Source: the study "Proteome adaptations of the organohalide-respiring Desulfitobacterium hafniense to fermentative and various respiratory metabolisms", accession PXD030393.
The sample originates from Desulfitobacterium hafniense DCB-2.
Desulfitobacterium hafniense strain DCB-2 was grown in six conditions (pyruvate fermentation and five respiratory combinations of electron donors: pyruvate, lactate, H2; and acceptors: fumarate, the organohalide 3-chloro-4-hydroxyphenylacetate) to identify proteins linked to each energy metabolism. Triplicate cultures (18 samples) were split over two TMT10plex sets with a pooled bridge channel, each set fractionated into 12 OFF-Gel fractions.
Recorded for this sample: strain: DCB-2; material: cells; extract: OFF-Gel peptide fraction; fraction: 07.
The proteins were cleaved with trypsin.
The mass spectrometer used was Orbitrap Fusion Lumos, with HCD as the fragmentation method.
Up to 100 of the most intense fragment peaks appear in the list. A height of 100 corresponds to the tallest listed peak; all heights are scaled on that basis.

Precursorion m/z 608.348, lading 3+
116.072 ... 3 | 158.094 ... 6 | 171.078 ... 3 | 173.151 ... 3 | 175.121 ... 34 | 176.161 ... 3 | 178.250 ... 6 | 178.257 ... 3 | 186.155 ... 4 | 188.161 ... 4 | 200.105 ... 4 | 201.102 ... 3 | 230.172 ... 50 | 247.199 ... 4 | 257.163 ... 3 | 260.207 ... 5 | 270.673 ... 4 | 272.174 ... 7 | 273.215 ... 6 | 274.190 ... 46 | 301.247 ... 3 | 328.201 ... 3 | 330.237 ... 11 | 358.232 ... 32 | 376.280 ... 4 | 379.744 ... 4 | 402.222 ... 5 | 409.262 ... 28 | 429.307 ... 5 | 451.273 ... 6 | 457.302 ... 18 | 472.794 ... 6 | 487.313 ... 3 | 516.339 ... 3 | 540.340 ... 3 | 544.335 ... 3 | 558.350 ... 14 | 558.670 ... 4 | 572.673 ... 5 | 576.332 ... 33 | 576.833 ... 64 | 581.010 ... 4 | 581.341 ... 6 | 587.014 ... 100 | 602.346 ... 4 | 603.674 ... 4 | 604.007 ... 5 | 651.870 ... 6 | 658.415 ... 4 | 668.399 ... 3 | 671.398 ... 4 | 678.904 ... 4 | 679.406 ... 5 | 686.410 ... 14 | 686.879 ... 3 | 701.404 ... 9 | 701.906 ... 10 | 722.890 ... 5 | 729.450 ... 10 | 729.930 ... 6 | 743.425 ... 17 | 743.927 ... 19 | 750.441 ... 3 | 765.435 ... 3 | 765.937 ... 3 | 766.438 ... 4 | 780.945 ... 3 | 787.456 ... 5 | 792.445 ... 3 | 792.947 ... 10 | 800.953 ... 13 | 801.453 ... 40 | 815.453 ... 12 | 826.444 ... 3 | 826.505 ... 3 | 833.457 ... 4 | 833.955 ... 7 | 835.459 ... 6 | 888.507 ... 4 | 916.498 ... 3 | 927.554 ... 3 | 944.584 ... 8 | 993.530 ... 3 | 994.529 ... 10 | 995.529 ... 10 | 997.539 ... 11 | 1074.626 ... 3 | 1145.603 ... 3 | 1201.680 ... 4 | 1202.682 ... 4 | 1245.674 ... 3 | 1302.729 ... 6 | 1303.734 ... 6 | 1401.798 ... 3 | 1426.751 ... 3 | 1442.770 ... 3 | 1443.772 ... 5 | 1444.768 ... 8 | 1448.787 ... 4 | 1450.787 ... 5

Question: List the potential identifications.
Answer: (tmt)-QVTQETM(ox)K(tmt)EVR
Probability correct: 0.99

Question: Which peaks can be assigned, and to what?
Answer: 175.12 = y1, 274.19 = y2, 358.23 = b1, 457.30 = b2, 558.35 = b3, 686.41 = b4, 815.45 = b5, 916.50 = b6, 158.09 = y1-NH3, 257.16 = y2-NH3, 944.58 = y6-CH4SO, 1201.68 = y8-CH4SO, 1302.73 = y9-CH4SO, 1401.80 = y10-CH4SO, 1448.79 = y10-NH3, 540.34 = b3-H2O, 668.40 = b4-H2O, 330.24 = a1, 429.31 = a2, 658.42 = a4, 787.46 = a5, 888.51 = a6, 587.01 = p-CH4SO 3+, 602.35 = p-H2O 3+, 230.17 = whole tag, 1202.68 = y8-CH4SO M+1, 1303.73 = y9-CH4SO M+1

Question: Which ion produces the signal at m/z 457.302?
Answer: The ion observed at m/z 457.302 is b2. It represents the first 2 residues (QV), charge 1+.

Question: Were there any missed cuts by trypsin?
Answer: Missed cleavages: 1; C-terminal to K8.

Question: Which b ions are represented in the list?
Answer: b1, b2, b3, b4, b5 and b6.